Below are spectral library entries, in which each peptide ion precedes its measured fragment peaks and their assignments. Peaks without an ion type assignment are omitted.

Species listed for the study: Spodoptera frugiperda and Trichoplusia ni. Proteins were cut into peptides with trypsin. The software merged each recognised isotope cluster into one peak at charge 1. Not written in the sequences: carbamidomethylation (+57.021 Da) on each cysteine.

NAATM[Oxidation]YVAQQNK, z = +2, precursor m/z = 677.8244
pico 129.10 intens. 65.4 = y1-H2O+
pico 130.09 intens. 20.6 = y1-NH3+
pico 136.08 intens. 22.8 = imm Y
pico 147.11 intens. 30.7 = y1+
pico 158.09 intens. 84.4 = a2+
pico 169.06 intens. 10.5 = b2-NH3+
pico 173.09 intens. 18.3 = int(AT)
pico 186.09 intens. 100.0 = b2+
pico 200.10 intens. 14.0 = int(AQ)
pico 231.08 intens. 7.0 = int(TM[Oxidation]-H2O)
pico 239.11 intens. 13.3 = b3-H2O+
pico 240.10 intens. 23.6 = b3-NH3+
pico 243.11 intens. 10.1 = int(QN)
pico 244.13 intens. 13.0 = y2-NH3+
pico 249.09 intens. 20.3 = int(TM[Oxidation])
pico 257.12 intens. 47.1 = b3+
pico 261.16 intens. 36.2 = y2+
pico 283.11 intens. 7.1 = int(M[Oxidation]Y-CO)
pico 311.11 intens. 7.2 = int(M[Oxidation]Y)
pico 320.13 intens. 8.5 = int(ATM[Oxidation])
pico 328.16 intens. 7.5 = int(AQQ)
pico 340.16 intens. 9.7 = b4-H2O+
pico 358.17 intens. 10.5 = b4+
pico 371.20 intens. 16.8 = y3-H2O+
pico 372.19 intens. 29.2 = y3-NH3+
pico 389.22 intens. 19.5 = y3+
pico 410.17 intens. 9.3 = int(M[Oxidation]YV)
pico 412.15 intens. 11.0 = int(TM[Oxidation]Y)
pico 499.26 intens. 12.5 = y4-H2O+
pico 500.25 intens. 29.6 = y4-NH3+
pico 517.27 intens. 22.6 = y4+
pico 571.29 intens. 14.9 = y5-NH3+
pico 588.31 intens. 85.7 = y5+
pico 687.38 intens. 44.9 = y6+
pico 850.44 intens. 54.4 = y7+
pico 933.48 intens. 21.6 = y8-CH4SO+
pico 997.48 intens. 12.9 = y8+
pico 1034.53 intens. 30.7 = y9-CH4SO+
pico 1098.53 intens. 9.6 = y9+
pico 1105.57 intens. 11.2 = y10-CH4SO+
pico 1151.54 intens. 7.4 = y10-H2O+
Reliability: high, 99%

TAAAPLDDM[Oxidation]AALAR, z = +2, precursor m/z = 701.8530
pico 115.09 intens. 4.1 = int(AA-CO)
pico 141.10 intens. 3.4 = int(AP-CO)
pico 143.08 intens. 4.0 = int(AA)
pico 145.10 intens. 25.9 = a2+
pico 158.09 intens. 4.8 = y1-NH3+
pico 169.10 intens. 5.0 = int(AP)
pico 173.09 intens. 66.1 = b2+
pico 175.12 intens. 41.1 = y1+
pico 183.15 intens. 23.4 = int(PL-CO)
pico 211.14 intens. 8.9 = int(PL)
pico 226.12 intens. 9.4 = b3-H2O+
pico 244.13 intens. 96.9 = b3+
pico 246.16 intens. 5.3 = y2+
pico 287.17 intens. 5.5 = a4+
pico 297.16 intens. 4.0 = b4-H2O+
pico 315.17 intens. 9.4 = b4+
pico 326.17 intens. 8.0 = int(PLD)
pico 359.24 intens. 3.9 = y3+
pico 430.28 intens. 5.1 = y4+
pico 441.20 intens. 5.7 = int(PLDD)
pico 501.32 intens. 6.7 = y5+
pico 584.35 intens. 13.3 = y6-CH4SO+
pico 648.35 intens. 8.0 = y6+
pico 699.38 intens. 11.8 = y7-CH4SO+
pico 763.38 intens. 7.9 = y7+
pico 814.41 intens. 18.9 = y8-CH4SO+
pico 878.40 intens. 23.7 = y8+
pico 927.49 intens. 9.9 = y9-CH4SO+
pico 991.49 intens. 13.1 = y9+
pico 1024.54 intens. 100.0 = y10-CH4SO+
pico 1088.54 intens. 78.8 = y10+
pico 1095.58 intens. 8.9 = y11-CH4SO+
pico 1159.58 intens. 6.0 = y11+
pico 1166.62 intens. 5.9 = y12-CH4SO+
Reliability: high, 99%

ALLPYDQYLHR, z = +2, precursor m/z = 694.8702
pico 110.07 intens. 39.9 = imm H
pico 136.08 intens. 17.4 = imm Y
pico 157.13 intens. 44.9 = a2+
pico 175.12 intens. 29.2 = y1+
pico 183.15 intens. 5.3 = int(LP-CO)
pico 185.13 intens. 52.6 = b2+
pico 211.14 intens. 4.8 = int(LP)
pico 233.13 intens. 21.0 = int(PY-CO)
pico 261.12 intens. 5.9 = int(PY)
pico 312.18 intens. 9.9 = y2+
pico 376.15 intens. 9.6 = int(PYD)
pico 425.26 intens. 5.8 = y3+
pico 588.33 intens. 8.3 = y4+
pico 699.36 intens. 5.3 = y5-NH3+
pico 716.38 intens. 27.8 = y5+
pico 831.41 intens. 30.9 = y6+
pico 994.47 intens. 31.2 = y7+
pico 1074.50 intens. 6.0 = y8-NH3+
pico 1091.53 intens. 100.0 = y8+
pico 1204.61 intens. 6.0 = y9+
Reliability: high, 99%